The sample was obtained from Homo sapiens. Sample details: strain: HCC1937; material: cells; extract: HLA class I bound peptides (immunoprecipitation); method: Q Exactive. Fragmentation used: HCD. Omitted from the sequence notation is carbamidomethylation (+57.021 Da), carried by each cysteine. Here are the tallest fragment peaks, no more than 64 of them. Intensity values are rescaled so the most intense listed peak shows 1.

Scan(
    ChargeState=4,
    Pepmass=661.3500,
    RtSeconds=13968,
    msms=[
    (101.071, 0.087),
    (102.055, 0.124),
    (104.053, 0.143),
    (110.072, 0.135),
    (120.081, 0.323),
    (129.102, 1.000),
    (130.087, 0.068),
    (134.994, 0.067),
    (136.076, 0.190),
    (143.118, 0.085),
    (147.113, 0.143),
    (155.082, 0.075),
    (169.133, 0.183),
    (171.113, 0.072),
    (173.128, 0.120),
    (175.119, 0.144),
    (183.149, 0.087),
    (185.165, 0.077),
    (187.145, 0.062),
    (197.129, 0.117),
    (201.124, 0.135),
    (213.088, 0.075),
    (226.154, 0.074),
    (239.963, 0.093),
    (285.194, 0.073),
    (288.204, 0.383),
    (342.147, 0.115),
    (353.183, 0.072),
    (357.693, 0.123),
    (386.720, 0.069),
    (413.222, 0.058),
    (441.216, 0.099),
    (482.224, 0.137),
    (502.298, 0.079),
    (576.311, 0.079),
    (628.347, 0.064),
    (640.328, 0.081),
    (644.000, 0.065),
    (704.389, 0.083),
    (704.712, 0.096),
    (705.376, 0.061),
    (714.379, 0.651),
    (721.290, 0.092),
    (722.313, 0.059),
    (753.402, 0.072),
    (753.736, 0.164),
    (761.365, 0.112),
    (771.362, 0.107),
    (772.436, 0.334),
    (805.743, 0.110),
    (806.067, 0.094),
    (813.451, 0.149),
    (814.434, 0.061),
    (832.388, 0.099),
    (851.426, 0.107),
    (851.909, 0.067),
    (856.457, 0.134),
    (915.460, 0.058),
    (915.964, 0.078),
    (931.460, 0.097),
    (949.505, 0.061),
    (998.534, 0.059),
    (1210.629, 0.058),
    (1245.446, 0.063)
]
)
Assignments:
mz,ion
102.06,imm. E
104.05,imm. M
175.12,y1
285.19,b3
288.20,y2
357.69,y6^2
502.30,y4
628.35,b12^2
640.33,int. PKVEGE
704.71,y19^3
714.38,y6
805.74,y22^3
813.45,y7
832.39,b8
851.43,b16^2
856.46,y15^2
915.46,b17^2
915.96,b17^2+i
931.46,b9
949.51,y17^2
Leading candidate: VKGDMDVSVPKVEGEMKVPDVDIR
Certainty: good
Modified residues: none
Calculated monoisotopic mass: 2641.3455 Da
Mass error: +9.6 ppm
Share of listed intensity explained: 34%
Measured neutral mass: 2641.371 Da